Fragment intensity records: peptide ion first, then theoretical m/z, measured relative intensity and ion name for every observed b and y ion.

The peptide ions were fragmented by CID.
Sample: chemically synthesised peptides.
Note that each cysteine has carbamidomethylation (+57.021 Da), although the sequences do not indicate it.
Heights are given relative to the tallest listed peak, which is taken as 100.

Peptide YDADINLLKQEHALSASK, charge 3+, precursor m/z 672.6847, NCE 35
mz 196.611 intens 1 = y4 2+ | mz 234.145 intens 3 = y2 | mz 253.153 intens 1 = y5 2+ | mz 279.098 intens 14 = b2 | mz 305.182 intens 1 = y3 | mz 350.135 intens 3 = b3 | mz 357.201 intens 5 = y7 2+ | mz 392.214 intens 4 = y4 | mz 421.722 intens 1 = y8 2+ | mz 465.162 intens 8 = b4 |
mz 485.751 intens 2 = y9 2+ | mz 505.298 intens 5 = y5 | mz 523.779 intens 1 = b9 2+ | mz 549.799 intens 13 = y10 2+ | mz 576.335 intens 10 = y6 | mz 578.246 intens 4 = b5 | mz 587.809 intens 1 = b10 2+ | mz 606.341 intens 8 = y11 2+ | mz 652.330 intens 2 = b11 2+ | mz 662.883 intens 6 = y12 2+ |
mz 692.289 intens 2 = b6 | mz 713.394 intens 7 = y7 | mz 719.904 intens 40 = y13 2+ | mz 720.859 intens 15 = b12 2+ | mz 756.378 intens 5 = b13 2+ | mz 776.446 intens 35 = y14 2+ | mz 805.373 intens 3 = b7 | mz 812.920 intens 3 = b14 2+ | mz 833.960 intens 33 = y15 2+ | mz 842.437 intens 3 = y8 |
mz 856.436 intens 1 = b15 2+ | mz 869.478 intens 100 = y16 2+ | mz 891.955 intens 2 = b16 2+ | mz 918.457 intens 8 = b8 | mz 926.992 intens 46 = y17 2+ | mz 935.471 intens 7 = b17 2+ | mz 970.495 intens 5 = y9 | mz 1046.552 intens 1 = b9 | mz 1098.590 intens 3 = y10 | mz 1174.610 intens 1 = b10 |
mz 1211.674 intens 1 = y11 | mz 1303.653 intens 1 = b11 | mz 1324.758 intens 1 = y12 | mz 1440.712 intens 1 = b12 | mz 1511.749 intens 1 = b13 | mz 1551.885 intens 1 = y14 | mz 1624.833 intens 1 = b14

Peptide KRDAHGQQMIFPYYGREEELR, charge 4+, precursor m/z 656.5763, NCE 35
mz 209.126 intens 3 = y3 2+ | mz 222.454 intens 2 = b6 3+ | mz 236.137 intens 1 = b4 2+ | mz 265.140 intens 1 = b7 3+ | mz 277.815 intens 1 = y6 3+ | mz 285.203 intens 5 = b2 | mz 288.203 intens 54 = y2 | mz 304.667 intens 9 = b5 2+ | mz 307.827 intens 1 = b8 3+ | mz 333.178 intens 4 = b6 2+ |
mz 338.169 intens 3 = y5 2+ | mz 351.177 intens 2 = y8 3+ | mz 351.507 intens 2 = b9 3+ | mz 389.201 intens 14 = b10 3+ | mz 397.207 intens 18 = b7 2+ | mz 400.230 intens 19 = b3 | mz 405.532 intens 9 = y9 3+ | mz 416.220 intens 5 = y6 2+ | mz 417.246 intens 9 = y3 | mz 437.882 intens 8 = y10 3+ |
mz 438.224 intens 8 = b11 3+ | mz 461.236 intens 29 = b8 2+ | mz 470.575 intens 8 = b12 3+ | mz 471.267 intens 7 = b4 | mz 524.600 intens 6 = y12 3+ | mz 526.756 intens 31 = b9 2+ | mz 546.288 intens 15 = y4 | mz 568.280 intens 4 = y13 3+ | mz 579.284 intens 10 = b14 3+ | mz 583.298 intens 58 = b10 2+ |
mz 598.291 intens 16 = b15 3+ | mz 608.326 intens 52 = b5 | mz 650.325 intens 28 = b16 3+ | mz 653.652 intens 1 = y15 3+ | mz 656.320 intens 1 = y10 2+ | mz 665.348 intens 7 = b6 | mz 672.660 intens 5 = y16 3+ | mz 675.331 intens 6 = y5 | mz 705.359 intens 10 = b12 2+ | mz 729.854 intens 63 = y11 2+ |
mz 736.353 intens 19 = b18 3+ | mz 742.025 intens 43 = y18 3+ | mz 779.367 intens 87 = b19 3+ | mz 780.367 intens 22 = y19 3+ | mz 786.396 intens 100 = y12 2+ | mz 786.891 intens 100 = b13 2+ | mz 793.406 intens 13 = b7 | mz 817.062 intens 8 = b20 3+ | mz 831.432 intens 4 = y6 | mz 851.917 intens 88 = y13 2+ |
mz 868.422 intens 5 = b14 2+ | mz 888.453 intens 13 = y7 | mz 915.946 intens 73 = y14 2+ | mz 921.465 intens 19 = b8 | mz 979.975 intens 4 = y15 2+ | mz 1008.486 intens 28 = y16 2+ | mz 1039.505 intens 1 = b17 2+ | mz 1051.517 intens 1 = y8 | mz 1052.505 intens 2 = b9 | mz 1104.026 intens 1 = b18 2+ |
mz 1112.534 intens 1 = y18 2+ | mz 1165.589 intens 1 = b10 | mz 1168.547 intens 1 = b19 2+ | mz 1170.047 intens 1 = y19 2+ | mz 1214.580 intens 1 = y9 | mz 1311.633 intens 1 = y10 | mz 1312.658 intens 1 = b11 | mz 1409.711 intens 1 = b12 | mz 1458.701 intens 1 = y11

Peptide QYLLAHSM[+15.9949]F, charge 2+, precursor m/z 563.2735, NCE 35
mz 166.086 intens 11 = y1 | mz 269.110 intens 1 = y4 2+ | mz 292.129 intens 11 = b2 | mz 313.122 intens 6 = y2 | mz 361.171 intens 6 = y6 2+ | mz 363.700 intens 1 = b6 2+ | mz 400.154 intens 14 = y3 | mz 405.213 intens 10 = b3 | mz 407.216 intens 2 = b7 2+ | mz 417.713 intens 17 = y7 2+ |
mz 480.734 intens 61 = b8 2+ | mz 499.244 intens 4 = y8 2+ | mz 518.297 intens 9 = b4 | mz 537.213 intens 36 = y4 | mz 589.334 intens 2 = b5 | mz 608.250 intens 100 = y5 | mz 721.334 intens 40 = y6 | mz 726.393 intens 6 = b6 | mz 813.425 intens 3 = b7 | mz 834.418 intens 31 = y7 |
mz 960.461 intens 5 = b8 | mz 997.481 intens 2 = y8

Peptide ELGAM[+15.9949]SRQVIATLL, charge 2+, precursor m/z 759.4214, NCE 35
mz 243.134 intens 1 = b2 | mz 245.186 intens 4 = y2 | mz 300.155 intens 1 = b3 | mz 346.234 intens 6 = y3 | mz 371.193 intens 1 = b4 | mz 381.184 intens 1 = b7 2+ | mz 417.271 intens 7 = y4 | mz 445.213 intens 1 = b8 2+ | mz 457.295 intens 1 = y8 2+ | mz 494.748 intens 1 = b9 2+ |
mz 518.228 intens 1 = b5 | mz 530.355 intens 9 = y5 | mz 551.290 intens 8 = b10 2+ | mz 586.808 intens 13 = b11 2+ | mz 605.260 intens 2 = b6 | mz 629.423 intens 37 = y6 | mz 637.332 intens 100 = b12 2+ | mz 638.358 intens 23 = y12 2+ | mz 693.874 intens 94 = b13 2+ | mz 694.900 intens 28 = y13 2+ |
mz 889.420 intens 2 = b8 | mz 913.583 intens 1 = y8 | mz 988.488 intens 15 = b9 | mz 1000.615 intens 1 = y9 | mz 1101.572 intens 32 = b10 | mz 1147.650 intens 1 = y10 | mz 1172.609 intens 21 = b11 | mz 1218.688 intens 1 = y11 | mz 1273.657 intens 8 = b12 | mz 1275.709 intens 3 = y12 |
mz 1386.741 intens 1 = b13 | mz 1388.793 intens 1 = y13

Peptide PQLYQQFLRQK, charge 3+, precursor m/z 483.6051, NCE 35
mz 147.113 intens 1 = y1 | mz 226.119 intens 21 = b2 | mz 272.682 intens 1 = y4 2+ | mz 275.171 intens 1 = y2 | mz 339.203 intens 9 = b3 | mz 346.216 intens 3 = y5 2+ | mz 410.245 intens 1 = y6 2+ | mz 431.272 intens 5 = y3 | mz 474.275 intens 6 = y7 2+ | mz 502.266 intens 8 = b4 |
mz 544.357 intens 15 = y4 | mz 555.806 intens 37 = y8 2+ | mz 587.822 intens 6 = b9 2+ | mz 612.348 intens 100 = y9 2+ | mz 630.325 intens 6 = b5 | mz 651.851 intens 9 = b10 2+ | mz 676.378 intens 75 = y10 2+ | mz 691.425 intens 14 = y5 | mz 758.383 intens 7 = b6 | mz 819.484 intens 4 = y6 |
mz 905.452 intens 1 = b7 | mz 947.542 intens 1 = y7 | mz 1018.536 intens 1 = b8 | mz 1110.605 intens 1 = y8 | mz 1174.637 intens 1 = b9 | mz 1223.690 intens 1 = y9

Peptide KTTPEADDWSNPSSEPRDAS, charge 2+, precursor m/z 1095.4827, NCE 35
mz 331.198 intens 2 = b3 | mz 428.250 intens 1 = b4 | mz 448.215 intens 1 = y4 | mz 530.239 intens 1 = y10 2+ | mz 545.268 intens 66 = y5 | mz 557.293 intens 3 = b5 | mz 566.251 intens 1 = b10 2+ | mz 623.273 intens 1 = b11 2+ | mz 628.330 intens 2 = b6 | mz 674.310 intens 7 = y6 |
mz 715.315 intens 2 = b13 2+ | mz 724.308 intens 1 = y13 2+ | mz 743.357 intens 26 = b7 | mz 758.831 intens 1 = b14 2+ | mz 761.342 intens 10 = y7 | mz 817.340 intens 1 = y15 2+ | mz 823.352 intens 1 = b15 2+ | mz 848.374 intens 8 = y8 | mz 858.384 intens 55 = b8 | mz 881.861 intens 1 = y16 2+ |
mz 930.388 intens 32 = y17 2+ | mz 945.427 intens 100 = y9 | mz 949.929 intens 5 = b17 2+ | mz 980.911 intens 16 = y18 2+ | mz 1007.443 intens 60 = b18 2+ | mz 1031.435 intens 10 = y19 2+ | mz 1042.961 intens 19 = b19 2+ | mz 1044.463 intens 9 = b9 | mz 1059.470 intens 27 = y10 | mz 1131.495 intens 5 = b10 |
mz 1146.502 intens 32 = y11 | mz 1245.538 intens 32 = b11 | mz 1332.582 intens 88 = y12 | mz 1342.591 intens 3 = b12 | mz 1429.623 intens 6 = b13 | mz 1447.608 intens 50 = y13 | mz 1516.655 intens 4 = b14 | mz 1562.635 intens 12 = y14 | mz 1633.672 intens 17 = y15 | mz 1645.698 intens 30 = b15 |
mz 1742.750 intens 1 = b16 | mz 1762.715 intens 2 = y16 | mz 1859.768 intens 34 = y17 | mz 1960.816 intens 5 = y18